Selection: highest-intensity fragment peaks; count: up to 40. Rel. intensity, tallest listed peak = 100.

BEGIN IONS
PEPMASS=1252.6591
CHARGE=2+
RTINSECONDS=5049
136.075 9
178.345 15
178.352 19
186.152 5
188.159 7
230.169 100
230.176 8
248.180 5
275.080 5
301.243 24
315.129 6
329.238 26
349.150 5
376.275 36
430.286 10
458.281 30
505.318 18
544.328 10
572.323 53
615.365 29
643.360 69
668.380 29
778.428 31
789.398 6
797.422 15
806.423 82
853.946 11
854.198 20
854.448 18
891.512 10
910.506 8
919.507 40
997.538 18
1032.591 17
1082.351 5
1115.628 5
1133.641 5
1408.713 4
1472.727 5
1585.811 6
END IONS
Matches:
1. (+229.16)-VENAYILTC(+57.02)NVSLEYEK(+229.16) via the M+1 peak (highly likely, 90%)
Mods: a TMT 6/10/11-plex tag on the N-terminus, carbamidomethylation on C9 and a TMT 6/10/11-plex tag on K17; Elemental formula: C106[13C]8H181N23[15N]2O35S; Explained intensity: 84%; Bond coverage: 14 of 16; Measured neutral mass: 2503.304 Da (M+1 peak)
Fragment ions:
- cleaved tag, 230.169
- b5, 806.423
- b4, 643.360
- b3, 572.323
- b6, 919.507
- y1, 376.275
- a5, 778.428
- b2, 458.281
- a4, 615.365
- y3, 668.380
- b1, 329.238
- a1, 301.243
- y6, 997.538
- y2, 505.318
- b7, 1032.591
- y4, 797.422
- a3, 544.328
- a6, 891.512
- a2, 430.286
- Imm-Y, 136.075
- y5, 910.506
- b5-NH3, 789.398
- ENA internal, 315.129
- b8, 1133.641
- NAY internal, 349.150
- C(+57.02)N internal, 275.080
- b8-H2O, 1115.628

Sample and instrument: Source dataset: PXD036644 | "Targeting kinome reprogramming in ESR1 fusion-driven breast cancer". Organisms in this study: Homo sapiens and Mus musculus. Conditions of this sample: material: patient-derived xenograft tumor; clinical group: ER-positive breast cancer; fraction: 05. The proteins underwent trypsin digestion. Acquisition details: instrument LTQ Orbitrap, fragmentation HCD.